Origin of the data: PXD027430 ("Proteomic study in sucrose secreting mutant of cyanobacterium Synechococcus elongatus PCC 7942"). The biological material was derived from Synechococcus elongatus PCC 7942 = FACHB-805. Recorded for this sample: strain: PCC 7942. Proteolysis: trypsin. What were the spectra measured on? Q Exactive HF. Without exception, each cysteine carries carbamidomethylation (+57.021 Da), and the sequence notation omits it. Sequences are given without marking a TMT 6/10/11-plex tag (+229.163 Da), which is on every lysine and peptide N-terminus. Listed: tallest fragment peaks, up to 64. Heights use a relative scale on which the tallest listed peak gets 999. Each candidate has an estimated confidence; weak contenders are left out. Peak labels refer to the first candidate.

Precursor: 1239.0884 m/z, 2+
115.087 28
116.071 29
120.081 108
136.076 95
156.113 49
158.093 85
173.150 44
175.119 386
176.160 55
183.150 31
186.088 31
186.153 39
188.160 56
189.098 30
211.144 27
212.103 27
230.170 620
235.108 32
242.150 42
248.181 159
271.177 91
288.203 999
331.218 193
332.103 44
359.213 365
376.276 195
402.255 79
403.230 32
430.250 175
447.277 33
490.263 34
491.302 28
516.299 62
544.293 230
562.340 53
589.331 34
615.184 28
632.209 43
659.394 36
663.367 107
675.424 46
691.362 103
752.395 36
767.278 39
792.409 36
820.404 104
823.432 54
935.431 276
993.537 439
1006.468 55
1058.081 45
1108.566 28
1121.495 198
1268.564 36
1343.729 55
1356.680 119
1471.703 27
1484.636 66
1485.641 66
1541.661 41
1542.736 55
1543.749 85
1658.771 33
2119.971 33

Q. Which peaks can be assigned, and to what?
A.
120.08 → imm(F)
136.08 → imm(Y)
158.09 → y1-NH3
175.12 → y1
186.09 → int AN
230.17 → tag ion
235.11 → int AY
242.15 → int GIA
271.18 → y2-NH3
288.20 → y2
331.22 → a1
359.21 → b1
402.26 → a2
403.23 → y3
430.25 → b2
490.26 → y4
516.30 → a3
544.29 → b3
589.33 → y5
663.37 → a4
691.36 → b4
752.40 → y6
792.41 → a5
820.40 → b5
823.43 → y7
935.43 → b6
993.54 → y9
1006.47 → b7
1108.57 → y10
1121.50 → b8
1268.56 → b9
1356.68 → y12
1471.70 → y13
1484.64 → b11
1485.64 → b11 isotope
1541.66 → b12
1542.74 → y14
1543.75 → y14 isotope

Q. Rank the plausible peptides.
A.
- EANFEDADFTDGIAYVSDLR 99%

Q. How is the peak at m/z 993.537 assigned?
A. At m/z 993.537: y9, corresponding to the last 9 residues (GIAYVSDLR), charge 1+.

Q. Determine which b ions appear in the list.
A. b1, b2, b3, b4, b5, b6, b7, b8, b9, b11 and b12.

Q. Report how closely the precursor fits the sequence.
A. Using the theoretical m/z of 1239.0871, one obtains an error of +1.0 ppm.

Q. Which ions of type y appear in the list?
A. y1, y2, y3, y4, y5, y6, y7, y9, y10, y12, y13 and y14.